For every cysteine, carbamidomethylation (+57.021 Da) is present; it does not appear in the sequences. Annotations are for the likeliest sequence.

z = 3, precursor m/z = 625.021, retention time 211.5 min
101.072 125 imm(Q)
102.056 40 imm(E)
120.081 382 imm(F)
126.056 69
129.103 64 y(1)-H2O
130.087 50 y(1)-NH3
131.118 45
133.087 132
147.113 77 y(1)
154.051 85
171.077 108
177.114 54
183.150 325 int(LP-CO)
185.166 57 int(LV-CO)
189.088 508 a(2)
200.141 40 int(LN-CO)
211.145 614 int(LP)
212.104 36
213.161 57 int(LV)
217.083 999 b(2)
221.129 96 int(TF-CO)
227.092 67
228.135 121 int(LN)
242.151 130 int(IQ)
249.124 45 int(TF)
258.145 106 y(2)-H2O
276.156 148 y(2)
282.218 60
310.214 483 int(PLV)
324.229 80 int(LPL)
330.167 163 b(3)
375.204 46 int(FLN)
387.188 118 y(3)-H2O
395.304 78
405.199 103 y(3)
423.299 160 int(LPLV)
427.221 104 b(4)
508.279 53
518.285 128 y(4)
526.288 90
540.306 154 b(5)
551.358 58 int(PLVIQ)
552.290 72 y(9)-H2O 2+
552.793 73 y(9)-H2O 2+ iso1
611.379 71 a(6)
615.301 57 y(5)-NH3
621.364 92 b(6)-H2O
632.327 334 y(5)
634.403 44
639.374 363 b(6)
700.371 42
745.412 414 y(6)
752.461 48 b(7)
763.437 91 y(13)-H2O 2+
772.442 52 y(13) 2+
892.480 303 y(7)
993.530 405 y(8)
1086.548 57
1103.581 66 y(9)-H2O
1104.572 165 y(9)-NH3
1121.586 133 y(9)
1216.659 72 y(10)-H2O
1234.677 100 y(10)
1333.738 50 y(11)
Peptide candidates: {"SELPLVIQTFLNLEEK": "secure"}
Bond coverage: 14 of 15
Protein's organism: Homo sapiens

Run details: The sample originates from Homo sapiens. Recorded for this sample: method: Q Exactive, LC-MS/MS. Protease: trypsin. Acquired with HCD fragmentation.